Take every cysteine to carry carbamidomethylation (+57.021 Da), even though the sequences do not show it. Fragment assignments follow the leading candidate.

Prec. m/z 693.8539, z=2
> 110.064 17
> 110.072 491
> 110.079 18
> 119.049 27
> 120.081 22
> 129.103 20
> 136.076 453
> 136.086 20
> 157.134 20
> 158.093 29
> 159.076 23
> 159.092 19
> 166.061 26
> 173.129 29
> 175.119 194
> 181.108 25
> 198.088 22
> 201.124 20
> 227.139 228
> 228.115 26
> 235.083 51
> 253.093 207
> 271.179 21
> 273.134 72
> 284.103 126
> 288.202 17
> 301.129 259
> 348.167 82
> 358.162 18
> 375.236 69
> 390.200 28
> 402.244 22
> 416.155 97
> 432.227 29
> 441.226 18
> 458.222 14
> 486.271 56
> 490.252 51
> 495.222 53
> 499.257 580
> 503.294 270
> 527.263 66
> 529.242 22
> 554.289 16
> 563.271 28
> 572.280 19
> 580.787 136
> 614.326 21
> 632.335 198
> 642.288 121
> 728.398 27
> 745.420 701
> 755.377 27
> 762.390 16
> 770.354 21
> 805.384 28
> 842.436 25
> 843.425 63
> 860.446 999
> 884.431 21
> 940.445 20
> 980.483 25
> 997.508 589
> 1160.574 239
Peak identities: y1 (175.119) | y2 (288.202) | y3 (375.236) | y4 (503.294) | y5 (632.335) | y6 (745.420) | y7 (860.446) | y8 (997.508) | y8^2 (499.257) | y9 (1160.574) | y9^2 (580.787) | b2 (227.139) | b3 (390.200) | b4 (527.263) | b5 (642.288) | b6 (755.377) | y1-NH3 (158.093) | y2-NH3 (271.179) | y4-NH3 (486.271) | y5-H2O (614.326) | y6-NH3 (728.398) | y7-H2O (842.436) | y7-NH3 (843.425) | y8-NH3 (980.483) | y8-H2O^2 (490.252) | y9-NH3^2 (572.280) | internal SI-CO (173.129) | internal SI (201.124) | internal HD (253.093) | internal YH-CO (273.134) | internal YH (301.129) | internal DLE (358.162) | internal YHD (416.155) | internal LEQS (458.222) | internal HDLE (495.222) | internal IYHD (529.242) | immonium H (110.072) | immonium Y (136.076)
Best hit: (ac)-AIYHDLEQSIR (very high)
Calculated mass: 1385.6939 Da | Explained intensity: 90% | Backbone bonds with an ion: 9 of 10 | Species: Homo sapiens | Neutral mass: 1385.693 Da

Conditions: The sample was taken from Homo sapiens. Peptides were produced with trypsin as the protease. Tandem mass spectra were obtained by HCD.